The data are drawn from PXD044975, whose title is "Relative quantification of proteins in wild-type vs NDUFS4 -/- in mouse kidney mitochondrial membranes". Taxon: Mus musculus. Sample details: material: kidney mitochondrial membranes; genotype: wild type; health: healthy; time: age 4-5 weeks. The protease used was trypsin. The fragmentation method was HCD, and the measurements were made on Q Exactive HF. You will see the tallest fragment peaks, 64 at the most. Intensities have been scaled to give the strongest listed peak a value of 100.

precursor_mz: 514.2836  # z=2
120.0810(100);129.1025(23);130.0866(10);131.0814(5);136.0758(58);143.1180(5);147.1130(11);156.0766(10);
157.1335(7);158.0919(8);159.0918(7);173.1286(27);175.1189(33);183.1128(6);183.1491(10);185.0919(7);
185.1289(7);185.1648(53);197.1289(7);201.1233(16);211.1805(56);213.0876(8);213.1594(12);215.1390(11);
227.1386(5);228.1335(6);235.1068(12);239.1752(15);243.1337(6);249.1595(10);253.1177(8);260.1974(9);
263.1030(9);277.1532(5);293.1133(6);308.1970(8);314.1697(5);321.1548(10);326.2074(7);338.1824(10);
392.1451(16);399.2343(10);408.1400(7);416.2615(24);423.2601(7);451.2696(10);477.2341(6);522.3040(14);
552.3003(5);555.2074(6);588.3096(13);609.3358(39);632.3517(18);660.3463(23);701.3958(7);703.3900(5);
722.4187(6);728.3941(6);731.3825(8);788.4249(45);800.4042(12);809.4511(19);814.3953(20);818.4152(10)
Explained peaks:
175.1189 → y1
338.1824 → y2
451.2696 → y3
522.3040 → y4
609.3358 → y5
722.4187 → y6
809.4511 → y7
158.0919 → y1-NH3
321.1548 → y2-NH3
120.0810 → F immonium
136.0758 → Y immonium
Sequence: FASLSALYR [99%]
Theoretical neutral mass: 1026.5498 Da; Error: +2.7 ppm; Share of listed intensity explained: 32%; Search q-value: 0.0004; Taxon: Mus musculus; Peptide ends: one end was not made by the enzyme; Stretches of unproven order: F1-A2